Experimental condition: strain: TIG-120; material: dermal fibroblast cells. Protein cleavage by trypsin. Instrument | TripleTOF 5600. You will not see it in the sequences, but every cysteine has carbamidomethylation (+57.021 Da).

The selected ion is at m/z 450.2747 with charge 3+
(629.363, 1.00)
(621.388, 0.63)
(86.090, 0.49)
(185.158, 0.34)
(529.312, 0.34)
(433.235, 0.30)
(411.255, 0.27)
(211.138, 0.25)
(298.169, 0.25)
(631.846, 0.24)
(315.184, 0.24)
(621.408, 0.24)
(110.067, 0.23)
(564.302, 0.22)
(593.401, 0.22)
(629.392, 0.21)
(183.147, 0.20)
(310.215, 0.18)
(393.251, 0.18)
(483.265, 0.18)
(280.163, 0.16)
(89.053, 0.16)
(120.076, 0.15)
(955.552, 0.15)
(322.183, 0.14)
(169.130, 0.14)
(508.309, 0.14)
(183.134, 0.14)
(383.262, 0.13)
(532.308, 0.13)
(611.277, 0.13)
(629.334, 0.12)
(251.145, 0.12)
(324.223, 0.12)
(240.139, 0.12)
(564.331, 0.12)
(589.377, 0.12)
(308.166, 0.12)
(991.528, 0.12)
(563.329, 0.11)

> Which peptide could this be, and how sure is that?
1. LPSIPLVPVSAQK (98%)

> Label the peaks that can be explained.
{"y4": 433.235, "y5": 532.308, "y6": 629.363, "y6^2": 315.184, "b3": 298.169, "b4": 411.255, "b5": 508.309, "b6": 621.388, "b3-H2O": 280.163, "b4-H2O": 393.251, "a2": 183.147, "a4": 383.262, "a6": 593.401, "int. IPL": 324.223}